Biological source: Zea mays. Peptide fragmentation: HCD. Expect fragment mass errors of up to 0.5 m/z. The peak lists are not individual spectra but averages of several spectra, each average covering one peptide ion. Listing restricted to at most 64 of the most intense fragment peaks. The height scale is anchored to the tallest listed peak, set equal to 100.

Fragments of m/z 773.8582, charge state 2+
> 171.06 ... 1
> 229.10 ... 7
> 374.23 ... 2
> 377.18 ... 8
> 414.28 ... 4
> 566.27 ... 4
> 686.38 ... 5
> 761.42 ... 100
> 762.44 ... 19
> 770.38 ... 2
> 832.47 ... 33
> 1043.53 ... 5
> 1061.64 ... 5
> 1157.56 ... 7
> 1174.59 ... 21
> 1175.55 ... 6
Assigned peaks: y3 377.18 | y7 761.42 | y8 832.47 | y11 1174.59 | y10-NH3 1043.53 | y11-NH3 1157.56 | y7 13C 762.44 | y11 13C 1175.55
Assignment: GSDLNNNAPSSLDSR
Confidence: high
Not ruled out: none
Modified residues: none | Order not fixed by the main ion series: G1-L4, P9-L12, D13-R15